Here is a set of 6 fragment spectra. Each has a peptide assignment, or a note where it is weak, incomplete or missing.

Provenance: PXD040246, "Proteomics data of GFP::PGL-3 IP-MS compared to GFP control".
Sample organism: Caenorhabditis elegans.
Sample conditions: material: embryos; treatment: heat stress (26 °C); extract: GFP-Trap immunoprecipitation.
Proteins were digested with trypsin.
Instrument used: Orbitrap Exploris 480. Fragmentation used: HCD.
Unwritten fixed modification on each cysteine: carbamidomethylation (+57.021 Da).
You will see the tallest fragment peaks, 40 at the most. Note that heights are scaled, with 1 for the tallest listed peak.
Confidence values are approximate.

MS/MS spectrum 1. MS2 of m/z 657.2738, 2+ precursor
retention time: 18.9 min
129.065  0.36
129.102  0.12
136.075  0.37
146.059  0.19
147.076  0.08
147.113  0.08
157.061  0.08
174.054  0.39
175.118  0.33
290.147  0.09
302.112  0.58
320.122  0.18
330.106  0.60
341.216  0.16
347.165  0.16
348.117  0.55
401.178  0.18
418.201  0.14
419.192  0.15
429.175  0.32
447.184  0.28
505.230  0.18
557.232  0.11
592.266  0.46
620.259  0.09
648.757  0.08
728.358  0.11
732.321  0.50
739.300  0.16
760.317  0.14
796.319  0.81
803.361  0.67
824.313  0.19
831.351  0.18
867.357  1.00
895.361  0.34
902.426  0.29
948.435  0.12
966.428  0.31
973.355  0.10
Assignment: no confident match

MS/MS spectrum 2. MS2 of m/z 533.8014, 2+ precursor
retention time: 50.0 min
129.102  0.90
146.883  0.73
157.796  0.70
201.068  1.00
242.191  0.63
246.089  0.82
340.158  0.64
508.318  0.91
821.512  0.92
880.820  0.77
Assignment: MNSLIFTLK
Confidence: 75%
Alternatives: something else, probability 25%
Ion assignments: 508.318 y_4+ | 821.512 y_7+ +SLI | 246.089 b_2+ +MN | 129.102 y_1-H2O+

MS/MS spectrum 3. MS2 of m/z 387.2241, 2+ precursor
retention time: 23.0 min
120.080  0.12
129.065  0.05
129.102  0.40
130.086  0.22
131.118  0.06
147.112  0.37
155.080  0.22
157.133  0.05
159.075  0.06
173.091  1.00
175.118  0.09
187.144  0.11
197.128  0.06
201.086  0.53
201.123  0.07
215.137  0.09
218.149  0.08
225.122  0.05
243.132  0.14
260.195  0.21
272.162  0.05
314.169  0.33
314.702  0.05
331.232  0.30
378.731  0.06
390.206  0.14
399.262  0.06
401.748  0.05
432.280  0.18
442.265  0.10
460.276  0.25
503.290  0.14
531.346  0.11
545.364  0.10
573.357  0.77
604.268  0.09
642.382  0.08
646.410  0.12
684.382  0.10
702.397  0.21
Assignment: AELEALK
Confidence: 98%
Modified residues: none; Error: +0.7 ppm; Order not shown by the fragments: none
Ion assignments: 147.112 y_1+ +K | 260.195 y_2+ +L | 331.232 y_3+ +A | 460.276 y_4+ +E | 573.357 y_5+ +L | 702.397 y_6+ +E | 201.086 b_2+ +AE | 314.169 b_3+ +L | 129.102 y_1-H2O+ | 130.086 y_1-NH3+ | 442.265 y_4-H2O+ | 684.382 y_6-H2O+ | 173.091 a_2+ | 215.137 internal EL-CO | 225.122 internal EL-H2O | 243.132 internal EL

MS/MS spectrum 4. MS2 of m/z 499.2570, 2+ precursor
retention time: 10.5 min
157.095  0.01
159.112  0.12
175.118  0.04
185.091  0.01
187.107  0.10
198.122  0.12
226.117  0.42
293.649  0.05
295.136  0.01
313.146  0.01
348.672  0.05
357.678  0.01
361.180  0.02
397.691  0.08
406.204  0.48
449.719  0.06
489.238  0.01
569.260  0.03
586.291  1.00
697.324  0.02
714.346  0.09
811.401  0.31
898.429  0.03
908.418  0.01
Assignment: PSINPDAQR
Confidence: 60%
Alternatives: something else, probability 40%
Ion assignments: 175.118 y_1+ +R | 489.238 y_4+ +DAQ | 586.291 y_5+ +P | 293.649 y_5++ | 185.091 b_2+ +PS | 569.260 y_5-NH3+ | 157.095 a_2+

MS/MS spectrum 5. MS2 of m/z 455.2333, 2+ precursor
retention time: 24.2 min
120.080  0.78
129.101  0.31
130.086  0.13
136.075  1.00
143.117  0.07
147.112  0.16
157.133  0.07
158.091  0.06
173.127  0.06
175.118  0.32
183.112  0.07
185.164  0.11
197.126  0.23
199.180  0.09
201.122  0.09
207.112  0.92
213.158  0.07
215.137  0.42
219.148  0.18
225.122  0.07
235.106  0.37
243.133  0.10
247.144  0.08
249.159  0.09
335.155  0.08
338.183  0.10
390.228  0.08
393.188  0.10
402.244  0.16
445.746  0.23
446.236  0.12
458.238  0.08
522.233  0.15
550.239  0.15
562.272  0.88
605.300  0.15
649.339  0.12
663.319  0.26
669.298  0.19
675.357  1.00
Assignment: AYICNLR
Confidence: 70%
Alternatives: something else, probability 30%
Ion assignments: 175.118 y_1+ +R | 402.244 y_3+ +NL | 562.272 y_4+ +C | 675.357 y_5+ +I | 338.183 y_5++ | 235.106 b_2+ +AY | 158.091 y_1-NH3+ | 207.112 a_2+ | 136.075 imm(Y)

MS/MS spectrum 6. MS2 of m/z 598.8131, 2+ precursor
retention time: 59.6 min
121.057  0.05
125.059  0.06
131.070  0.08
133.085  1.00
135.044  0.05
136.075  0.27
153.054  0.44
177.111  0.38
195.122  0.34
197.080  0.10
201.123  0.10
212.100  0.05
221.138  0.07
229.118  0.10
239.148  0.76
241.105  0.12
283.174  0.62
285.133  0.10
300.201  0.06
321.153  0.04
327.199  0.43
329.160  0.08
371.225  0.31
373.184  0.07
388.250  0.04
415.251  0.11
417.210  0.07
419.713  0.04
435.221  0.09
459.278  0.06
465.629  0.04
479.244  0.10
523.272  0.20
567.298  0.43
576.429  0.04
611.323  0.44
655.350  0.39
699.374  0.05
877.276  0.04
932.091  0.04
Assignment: not identified